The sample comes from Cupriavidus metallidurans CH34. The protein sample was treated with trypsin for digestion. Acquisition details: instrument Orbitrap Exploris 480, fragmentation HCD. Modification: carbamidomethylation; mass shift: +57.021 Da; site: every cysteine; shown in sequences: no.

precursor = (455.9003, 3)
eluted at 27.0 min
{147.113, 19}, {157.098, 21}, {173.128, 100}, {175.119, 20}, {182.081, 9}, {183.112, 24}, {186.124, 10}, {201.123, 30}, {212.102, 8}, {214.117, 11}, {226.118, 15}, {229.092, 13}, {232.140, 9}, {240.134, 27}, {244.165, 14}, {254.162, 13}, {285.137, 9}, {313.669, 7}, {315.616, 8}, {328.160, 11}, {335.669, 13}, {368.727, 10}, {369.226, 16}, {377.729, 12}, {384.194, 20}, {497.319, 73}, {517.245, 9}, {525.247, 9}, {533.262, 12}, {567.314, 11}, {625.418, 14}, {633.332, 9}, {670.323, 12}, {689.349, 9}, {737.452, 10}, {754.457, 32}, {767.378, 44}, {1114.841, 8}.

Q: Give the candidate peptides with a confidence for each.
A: SLVNNAPHATEGR 0.99

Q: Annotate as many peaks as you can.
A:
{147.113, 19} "unassigned", {157.098, 21} "unassigned", {173.128, 100} "a2", {175.119, 20} "y1", {182.081, 9} "unassigned", {183.112, 24} "b2-18", {186.124, 10} "internal VN-28", {201.123, 30} "b2", {212.102, 8} "unassigned", {214.117, 11} "internal VN", {226.118, 15} "unassigned", {229.092, 13} "internal NN", {232.140, 9} "y2", {240.134, 27} "unassigned", {244.165, 14} "unassigned", {254.162, 13} "unassigned", {285.137, 9} "unassigned", {313.669, 7} "unassigned", {315.616, 8} "unassigned", {328.160, 11} "internal VNN", {335.669, 13} "y6^2+", {368.727, 10} "unassigned", {369.226, 16} "unassigned", {377.729, 12} "unassigned", {384.194, 20} "y7^2+", {497.319, 73} "unassigned", {517.245, 9} "unassigned", {525.247, 9} "y10-17^2+", {533.262, 12} "y5", {567.314, 11} "unassigned", {625.418, 14} "unassigned", {633.332, 9} "unassigned", {670.323, 12} "y6", {689.349, 9} "unassigned", {737.452, 10} "unassigned", {754.457, 32} "unassigned", {767.378, 44} "y7", {1114.841, 8} "unassigned".